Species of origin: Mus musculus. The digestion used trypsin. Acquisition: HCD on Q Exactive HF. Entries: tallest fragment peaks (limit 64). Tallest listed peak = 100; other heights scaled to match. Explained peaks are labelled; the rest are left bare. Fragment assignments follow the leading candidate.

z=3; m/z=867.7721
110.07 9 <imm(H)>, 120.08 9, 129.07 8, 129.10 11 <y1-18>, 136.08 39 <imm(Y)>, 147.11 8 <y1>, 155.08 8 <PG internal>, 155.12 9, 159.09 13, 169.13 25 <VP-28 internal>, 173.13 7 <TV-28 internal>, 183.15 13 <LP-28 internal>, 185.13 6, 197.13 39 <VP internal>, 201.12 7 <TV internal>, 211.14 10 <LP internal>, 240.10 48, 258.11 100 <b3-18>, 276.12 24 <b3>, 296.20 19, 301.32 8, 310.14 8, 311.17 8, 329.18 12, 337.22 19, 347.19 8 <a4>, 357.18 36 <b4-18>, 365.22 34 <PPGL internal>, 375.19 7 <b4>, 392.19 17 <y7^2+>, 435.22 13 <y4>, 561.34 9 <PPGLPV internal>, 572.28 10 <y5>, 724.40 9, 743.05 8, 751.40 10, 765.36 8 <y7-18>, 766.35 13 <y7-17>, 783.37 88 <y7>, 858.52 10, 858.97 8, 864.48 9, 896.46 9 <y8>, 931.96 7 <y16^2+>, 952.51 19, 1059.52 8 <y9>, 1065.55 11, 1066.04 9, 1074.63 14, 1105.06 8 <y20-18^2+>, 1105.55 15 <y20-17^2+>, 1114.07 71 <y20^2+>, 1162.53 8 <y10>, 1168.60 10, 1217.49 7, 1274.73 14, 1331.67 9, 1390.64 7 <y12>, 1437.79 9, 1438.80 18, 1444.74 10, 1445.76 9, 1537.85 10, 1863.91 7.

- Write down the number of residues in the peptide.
  It contains 24 residues.

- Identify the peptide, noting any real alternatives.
  SSTVPPGLPVYLDLCYIPNHSNSK
Match probability: 99%

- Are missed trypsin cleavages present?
  Zero.

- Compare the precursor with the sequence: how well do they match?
  Error 0.0 ppm vs. calculated m/z 867.7721.

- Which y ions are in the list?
  y1, y4, y5, y7, y8, y9, y10, y12, y16 and y20.